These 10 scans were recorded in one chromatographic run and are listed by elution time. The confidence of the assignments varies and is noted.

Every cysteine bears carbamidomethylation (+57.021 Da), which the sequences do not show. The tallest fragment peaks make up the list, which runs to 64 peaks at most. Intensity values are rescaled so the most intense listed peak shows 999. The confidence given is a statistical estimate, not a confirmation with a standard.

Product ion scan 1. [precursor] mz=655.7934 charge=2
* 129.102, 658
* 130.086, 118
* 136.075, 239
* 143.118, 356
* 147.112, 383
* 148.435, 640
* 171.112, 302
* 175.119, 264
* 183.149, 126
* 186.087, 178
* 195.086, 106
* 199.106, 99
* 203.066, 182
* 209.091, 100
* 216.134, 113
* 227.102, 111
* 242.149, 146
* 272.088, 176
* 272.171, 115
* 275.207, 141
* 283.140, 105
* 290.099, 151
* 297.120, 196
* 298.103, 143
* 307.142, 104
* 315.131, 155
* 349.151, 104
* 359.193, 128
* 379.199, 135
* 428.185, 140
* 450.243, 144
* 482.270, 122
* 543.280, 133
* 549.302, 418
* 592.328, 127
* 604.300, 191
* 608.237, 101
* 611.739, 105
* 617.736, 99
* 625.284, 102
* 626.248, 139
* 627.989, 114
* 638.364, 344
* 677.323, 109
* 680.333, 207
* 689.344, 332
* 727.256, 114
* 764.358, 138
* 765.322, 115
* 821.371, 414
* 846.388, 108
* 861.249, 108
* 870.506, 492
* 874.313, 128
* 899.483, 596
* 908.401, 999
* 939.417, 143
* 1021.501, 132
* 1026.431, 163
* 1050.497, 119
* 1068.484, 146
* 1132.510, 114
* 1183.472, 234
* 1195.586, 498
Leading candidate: SDSLSGSGETTNR
Assignment confidence: very likely, 95%
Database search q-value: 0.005 | Observed mass: 1309.572 Da
Assignments: {"y1": 175.12, "b2": 203.07, "b3-H2O": 272.09, "b3": 290.10, "y6": 677.32, "y7": 764.36, "y8": 821.37, "y9": 908.40, "y10": 1021.50}

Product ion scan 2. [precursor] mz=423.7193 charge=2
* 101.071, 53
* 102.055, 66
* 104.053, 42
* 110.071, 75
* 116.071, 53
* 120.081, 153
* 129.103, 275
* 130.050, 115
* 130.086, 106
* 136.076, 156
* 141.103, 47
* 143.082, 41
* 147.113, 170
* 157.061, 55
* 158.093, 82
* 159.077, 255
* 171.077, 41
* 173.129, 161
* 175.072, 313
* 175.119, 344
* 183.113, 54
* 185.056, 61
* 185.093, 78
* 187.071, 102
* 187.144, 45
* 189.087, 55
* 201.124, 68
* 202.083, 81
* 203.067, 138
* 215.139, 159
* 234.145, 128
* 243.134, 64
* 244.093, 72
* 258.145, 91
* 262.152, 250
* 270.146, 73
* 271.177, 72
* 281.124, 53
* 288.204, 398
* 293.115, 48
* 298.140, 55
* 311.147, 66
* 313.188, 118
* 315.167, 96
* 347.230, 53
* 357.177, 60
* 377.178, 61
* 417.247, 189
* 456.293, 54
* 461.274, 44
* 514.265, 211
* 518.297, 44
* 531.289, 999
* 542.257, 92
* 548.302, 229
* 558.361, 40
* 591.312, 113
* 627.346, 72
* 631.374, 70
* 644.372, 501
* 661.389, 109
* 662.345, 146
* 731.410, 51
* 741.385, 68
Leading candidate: DSLNELR
Assignment confidence: very likely, 95%
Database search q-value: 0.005 | Observed mass: 845.424 Da
Assignments: {"imm(E)": 102.06, "y1-NH3": 158.09, "internal SL-CO": 173.13, "a2": 175.07, "y1": 175.12, "internal SL-H2O": 183.11, "b2-H2O": 185.06, "internal SL": 201.12, "b2": 203.07, "internal EL-CO": 215.14, "internal EL": 243.13, "internal NE": 244.09, "y2-NH3": 271.18, "y2": 288.20, "b3-H2O": 298.14, "internal SLN": 315.17, "internal LNE": 357.18, "y3": 417.25, "y4-NH3": 514.27, "y4": 531.29, "y5-NH3": 627.35, "y5": 644.37, "y6": 731.41}

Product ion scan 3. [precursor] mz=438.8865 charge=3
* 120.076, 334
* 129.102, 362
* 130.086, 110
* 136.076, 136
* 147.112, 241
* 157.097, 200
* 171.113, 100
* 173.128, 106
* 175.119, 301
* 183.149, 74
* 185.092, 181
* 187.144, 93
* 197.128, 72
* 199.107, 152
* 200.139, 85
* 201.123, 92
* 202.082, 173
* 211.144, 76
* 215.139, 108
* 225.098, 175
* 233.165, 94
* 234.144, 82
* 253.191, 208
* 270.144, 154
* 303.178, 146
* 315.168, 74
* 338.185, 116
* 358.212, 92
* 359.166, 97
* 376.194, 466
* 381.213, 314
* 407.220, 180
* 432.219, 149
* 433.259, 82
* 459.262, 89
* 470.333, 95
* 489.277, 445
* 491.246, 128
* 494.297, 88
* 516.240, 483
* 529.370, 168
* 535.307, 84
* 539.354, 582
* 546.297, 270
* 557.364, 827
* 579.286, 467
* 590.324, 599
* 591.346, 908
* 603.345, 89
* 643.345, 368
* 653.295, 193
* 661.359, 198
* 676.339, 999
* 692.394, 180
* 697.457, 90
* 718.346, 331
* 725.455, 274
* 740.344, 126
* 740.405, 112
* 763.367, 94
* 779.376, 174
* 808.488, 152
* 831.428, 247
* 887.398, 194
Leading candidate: SNIIFSHPEDR
Assignment confidence: very likely, 90%
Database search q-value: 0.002 | Observed mass: 1313.638 Da
Assignments: {"y1": 175.12, "b2": 202.08, "b3": 315.17, "y4": 516.24, "y5": 653.30, "y7": 887.40}
Probable co-eluting peptide: SPTPIFSK/2 at m/z 438.74, with y1 147.11, b2 185.09, y2 234.14, y3 381.21, y4 494.30, y5 591.35, b6 643.35, y6 692.39

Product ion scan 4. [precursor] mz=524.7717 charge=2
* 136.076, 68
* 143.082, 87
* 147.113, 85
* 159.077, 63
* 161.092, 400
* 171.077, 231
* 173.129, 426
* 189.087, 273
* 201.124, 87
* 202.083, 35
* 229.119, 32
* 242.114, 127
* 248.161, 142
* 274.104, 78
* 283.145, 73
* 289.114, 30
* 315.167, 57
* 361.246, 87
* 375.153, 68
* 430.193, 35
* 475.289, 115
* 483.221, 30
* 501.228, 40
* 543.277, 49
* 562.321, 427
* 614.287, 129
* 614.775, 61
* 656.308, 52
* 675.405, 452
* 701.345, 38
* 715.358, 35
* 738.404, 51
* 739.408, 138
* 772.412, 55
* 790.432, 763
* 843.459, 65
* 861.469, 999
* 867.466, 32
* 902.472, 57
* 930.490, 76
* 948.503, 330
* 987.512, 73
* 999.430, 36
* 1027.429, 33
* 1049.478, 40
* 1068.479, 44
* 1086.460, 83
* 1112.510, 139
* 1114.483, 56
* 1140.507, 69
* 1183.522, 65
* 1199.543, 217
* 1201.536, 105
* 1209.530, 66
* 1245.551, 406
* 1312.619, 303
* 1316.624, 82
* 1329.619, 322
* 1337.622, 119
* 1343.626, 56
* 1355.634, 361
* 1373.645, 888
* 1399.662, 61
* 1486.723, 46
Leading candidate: unknown
Observed mass: 1047.529 Da

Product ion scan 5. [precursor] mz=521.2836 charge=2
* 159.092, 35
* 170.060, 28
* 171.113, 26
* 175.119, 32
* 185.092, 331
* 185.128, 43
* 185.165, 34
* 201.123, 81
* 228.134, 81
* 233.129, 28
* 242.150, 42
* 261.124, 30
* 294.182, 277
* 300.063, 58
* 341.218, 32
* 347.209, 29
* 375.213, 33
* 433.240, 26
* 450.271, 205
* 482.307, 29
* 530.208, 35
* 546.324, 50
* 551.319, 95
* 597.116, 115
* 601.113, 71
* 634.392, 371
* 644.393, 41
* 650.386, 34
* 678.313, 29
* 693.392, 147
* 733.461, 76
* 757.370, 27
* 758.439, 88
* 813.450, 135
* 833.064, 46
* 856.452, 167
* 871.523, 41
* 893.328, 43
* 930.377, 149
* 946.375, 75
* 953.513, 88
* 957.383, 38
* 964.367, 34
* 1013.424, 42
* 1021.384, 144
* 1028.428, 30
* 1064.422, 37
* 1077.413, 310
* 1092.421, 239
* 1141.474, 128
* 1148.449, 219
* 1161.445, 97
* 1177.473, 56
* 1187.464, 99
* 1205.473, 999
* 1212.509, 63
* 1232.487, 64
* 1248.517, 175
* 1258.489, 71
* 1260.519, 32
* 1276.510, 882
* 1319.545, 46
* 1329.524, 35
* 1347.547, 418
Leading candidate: DIYVYIGAK
Assignment confidence: toss-up, 55%
Observed mass: 1040.553 Da
Assignments: {"a2": 201.12, "y5": 551.32, "y6": 650.39, "y7": 813.45}

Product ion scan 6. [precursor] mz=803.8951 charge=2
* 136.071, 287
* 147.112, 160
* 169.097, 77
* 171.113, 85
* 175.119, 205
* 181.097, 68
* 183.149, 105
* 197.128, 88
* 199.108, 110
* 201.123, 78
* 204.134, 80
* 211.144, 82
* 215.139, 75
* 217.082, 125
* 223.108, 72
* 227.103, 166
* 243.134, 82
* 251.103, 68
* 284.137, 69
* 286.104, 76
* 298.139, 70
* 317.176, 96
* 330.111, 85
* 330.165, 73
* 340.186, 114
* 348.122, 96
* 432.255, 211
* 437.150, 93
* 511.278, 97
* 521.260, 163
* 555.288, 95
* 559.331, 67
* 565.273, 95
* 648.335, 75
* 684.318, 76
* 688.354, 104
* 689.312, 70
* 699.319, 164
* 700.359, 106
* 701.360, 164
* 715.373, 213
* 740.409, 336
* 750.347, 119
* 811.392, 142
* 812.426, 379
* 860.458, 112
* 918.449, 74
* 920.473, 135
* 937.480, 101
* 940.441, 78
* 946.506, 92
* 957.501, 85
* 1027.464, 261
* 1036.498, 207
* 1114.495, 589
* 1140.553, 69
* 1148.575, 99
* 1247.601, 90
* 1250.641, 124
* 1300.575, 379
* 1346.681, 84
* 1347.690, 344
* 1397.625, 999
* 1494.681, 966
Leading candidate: unassigned
Observed mass: 1605.776 Da

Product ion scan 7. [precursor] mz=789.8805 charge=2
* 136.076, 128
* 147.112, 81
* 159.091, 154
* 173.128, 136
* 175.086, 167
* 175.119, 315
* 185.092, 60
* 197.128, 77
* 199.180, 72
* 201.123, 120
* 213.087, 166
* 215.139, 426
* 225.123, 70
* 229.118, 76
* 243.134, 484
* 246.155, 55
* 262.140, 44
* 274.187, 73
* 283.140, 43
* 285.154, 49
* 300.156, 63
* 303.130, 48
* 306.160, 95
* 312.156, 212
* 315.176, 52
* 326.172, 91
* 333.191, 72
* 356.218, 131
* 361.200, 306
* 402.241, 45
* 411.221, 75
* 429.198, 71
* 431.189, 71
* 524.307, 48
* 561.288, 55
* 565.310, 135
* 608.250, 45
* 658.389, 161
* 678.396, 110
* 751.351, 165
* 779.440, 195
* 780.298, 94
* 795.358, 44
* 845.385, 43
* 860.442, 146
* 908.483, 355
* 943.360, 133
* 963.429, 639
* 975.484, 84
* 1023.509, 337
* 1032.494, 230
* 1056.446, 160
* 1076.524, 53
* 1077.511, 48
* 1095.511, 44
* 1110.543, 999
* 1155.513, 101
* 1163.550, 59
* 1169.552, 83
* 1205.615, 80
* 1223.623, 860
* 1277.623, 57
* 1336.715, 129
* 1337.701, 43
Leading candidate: SLTNSLPDQFDWR
Assignment confidence: very likely, 90%
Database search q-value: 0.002 | Observed mass: 1577.746 Da
Assignments: {"imm(W)": 159.09, "a2": 173.13, "y1": 175.12, "b2": 201.12, "y2": 361.20, "y5": 751.35, "y7": 963.43, "y8": 1076.52, "y9": 1163.55}
Probable co-eluting peptide: ELILSDETLYQVR/2 at m/z 789.92, with b2 243.13, y2 274.19, b3 356.22, y4 565.31, y5 678.40, y6 779.44, y7 908.48, y8 1023.51, y9 1110.54, y10 1223.62, y11 1336.72

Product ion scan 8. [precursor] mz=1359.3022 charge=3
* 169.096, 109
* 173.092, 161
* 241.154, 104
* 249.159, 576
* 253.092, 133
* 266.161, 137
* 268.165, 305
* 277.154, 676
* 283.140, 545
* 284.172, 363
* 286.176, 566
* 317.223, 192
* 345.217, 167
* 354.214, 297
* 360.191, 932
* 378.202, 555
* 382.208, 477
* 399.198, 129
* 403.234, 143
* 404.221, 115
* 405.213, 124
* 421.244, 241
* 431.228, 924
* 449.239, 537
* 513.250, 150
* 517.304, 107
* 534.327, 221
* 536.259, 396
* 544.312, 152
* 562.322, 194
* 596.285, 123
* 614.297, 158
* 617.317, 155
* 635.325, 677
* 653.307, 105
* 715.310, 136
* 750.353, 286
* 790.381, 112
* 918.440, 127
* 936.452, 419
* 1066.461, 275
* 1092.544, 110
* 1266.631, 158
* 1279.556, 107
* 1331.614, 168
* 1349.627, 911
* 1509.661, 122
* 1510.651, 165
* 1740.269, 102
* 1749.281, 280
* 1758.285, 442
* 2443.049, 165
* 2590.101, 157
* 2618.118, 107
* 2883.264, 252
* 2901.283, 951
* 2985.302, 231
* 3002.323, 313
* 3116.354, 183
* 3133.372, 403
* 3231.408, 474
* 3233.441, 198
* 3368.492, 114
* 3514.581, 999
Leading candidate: unassigned
Observed mass: 4074.885 Da

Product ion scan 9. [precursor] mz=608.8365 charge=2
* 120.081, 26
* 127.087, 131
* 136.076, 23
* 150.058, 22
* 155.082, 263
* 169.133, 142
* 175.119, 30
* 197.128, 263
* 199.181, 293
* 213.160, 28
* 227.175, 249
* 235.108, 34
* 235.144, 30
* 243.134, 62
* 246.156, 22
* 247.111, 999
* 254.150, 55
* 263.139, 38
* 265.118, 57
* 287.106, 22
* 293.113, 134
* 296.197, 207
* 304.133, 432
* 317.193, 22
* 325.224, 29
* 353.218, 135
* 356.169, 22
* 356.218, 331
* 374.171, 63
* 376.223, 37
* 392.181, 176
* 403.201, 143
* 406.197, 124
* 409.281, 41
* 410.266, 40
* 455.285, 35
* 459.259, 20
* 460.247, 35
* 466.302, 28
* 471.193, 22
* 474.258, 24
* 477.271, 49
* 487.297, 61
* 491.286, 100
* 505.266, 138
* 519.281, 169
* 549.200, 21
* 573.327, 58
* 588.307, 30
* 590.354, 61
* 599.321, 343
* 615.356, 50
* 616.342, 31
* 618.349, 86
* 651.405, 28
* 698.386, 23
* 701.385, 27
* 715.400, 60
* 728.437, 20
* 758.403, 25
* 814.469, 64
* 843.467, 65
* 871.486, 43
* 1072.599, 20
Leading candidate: no confident match
Observed mass: 1215.658 Da

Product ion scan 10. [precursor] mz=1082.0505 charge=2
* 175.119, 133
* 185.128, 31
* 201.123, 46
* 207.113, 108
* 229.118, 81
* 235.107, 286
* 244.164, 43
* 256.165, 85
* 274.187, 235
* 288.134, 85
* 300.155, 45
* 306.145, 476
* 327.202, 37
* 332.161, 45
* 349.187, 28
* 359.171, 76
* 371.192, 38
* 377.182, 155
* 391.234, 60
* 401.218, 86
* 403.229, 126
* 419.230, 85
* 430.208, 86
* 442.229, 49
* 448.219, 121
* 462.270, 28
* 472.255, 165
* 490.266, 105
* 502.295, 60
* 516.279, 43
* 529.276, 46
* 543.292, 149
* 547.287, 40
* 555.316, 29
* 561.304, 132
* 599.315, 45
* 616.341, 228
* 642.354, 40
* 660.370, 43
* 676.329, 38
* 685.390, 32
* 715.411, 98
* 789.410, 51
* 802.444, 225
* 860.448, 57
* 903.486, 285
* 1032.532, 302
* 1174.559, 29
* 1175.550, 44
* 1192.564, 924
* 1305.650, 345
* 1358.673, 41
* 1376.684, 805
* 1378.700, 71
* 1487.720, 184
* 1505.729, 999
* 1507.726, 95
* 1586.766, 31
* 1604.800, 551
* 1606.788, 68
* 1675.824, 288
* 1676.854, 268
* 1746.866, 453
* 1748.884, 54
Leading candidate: unidentified
Observed mass: 2162.086 Da

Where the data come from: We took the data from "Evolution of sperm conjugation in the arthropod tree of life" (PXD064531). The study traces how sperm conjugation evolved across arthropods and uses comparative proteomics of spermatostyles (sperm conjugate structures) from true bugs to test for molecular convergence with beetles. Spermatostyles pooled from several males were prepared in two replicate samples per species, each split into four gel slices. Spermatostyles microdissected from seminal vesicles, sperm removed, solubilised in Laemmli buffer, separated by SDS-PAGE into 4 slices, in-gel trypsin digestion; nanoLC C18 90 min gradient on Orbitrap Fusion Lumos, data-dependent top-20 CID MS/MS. Sample conditions: organism: Cuerna striata; material: spermatostyles (pooled from several males); extract: SDS-PAGE gel slice, in-gel tryptic digest; fraction: gel slice 3. The digestion used trypsin. Data acquired on Orbitrap Fusion Lumos.